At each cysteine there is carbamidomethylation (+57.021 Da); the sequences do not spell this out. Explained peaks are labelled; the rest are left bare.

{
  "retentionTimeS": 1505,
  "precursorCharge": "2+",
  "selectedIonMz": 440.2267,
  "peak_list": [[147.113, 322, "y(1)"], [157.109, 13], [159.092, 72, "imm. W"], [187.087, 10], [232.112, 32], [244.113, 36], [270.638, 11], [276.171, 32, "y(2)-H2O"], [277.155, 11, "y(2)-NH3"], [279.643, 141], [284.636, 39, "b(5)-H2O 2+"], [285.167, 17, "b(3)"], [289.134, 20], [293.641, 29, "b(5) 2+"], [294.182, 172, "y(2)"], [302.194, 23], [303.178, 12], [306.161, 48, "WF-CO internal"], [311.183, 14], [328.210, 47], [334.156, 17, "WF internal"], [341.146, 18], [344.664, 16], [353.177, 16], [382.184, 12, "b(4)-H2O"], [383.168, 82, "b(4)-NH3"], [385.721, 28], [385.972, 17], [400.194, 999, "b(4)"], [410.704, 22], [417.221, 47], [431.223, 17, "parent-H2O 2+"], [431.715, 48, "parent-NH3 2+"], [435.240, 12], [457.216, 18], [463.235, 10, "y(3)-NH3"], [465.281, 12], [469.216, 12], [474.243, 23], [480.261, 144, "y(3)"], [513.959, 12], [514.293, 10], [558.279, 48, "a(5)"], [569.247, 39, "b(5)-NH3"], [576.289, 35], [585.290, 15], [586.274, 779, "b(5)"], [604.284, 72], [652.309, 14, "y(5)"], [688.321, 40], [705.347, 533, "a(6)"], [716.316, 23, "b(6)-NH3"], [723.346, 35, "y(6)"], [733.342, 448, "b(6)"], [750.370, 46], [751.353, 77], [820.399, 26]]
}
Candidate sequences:
* RAGDWFK (confidence 0.99)
Mods: none
Elemental formula: C41H58N12O10
Theoretical neutral mass: 878.4399 Da
Explained intensity: 81%
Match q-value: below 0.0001
Residues the ladder does not order: none

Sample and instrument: The study covers Homo sapiens and Mus musculus. PAC digest on HILIC beads (KingFisher) with trypsin; nanoLC on 25 cm Aurora C18 column, 70 min gradient; Orbitrap Fusion Lumos, DIA mode (45 windows). Digestion of the proteins employed trypsin. Instrument: Orbitrap Fusion Lumos (fragmentation by HCD).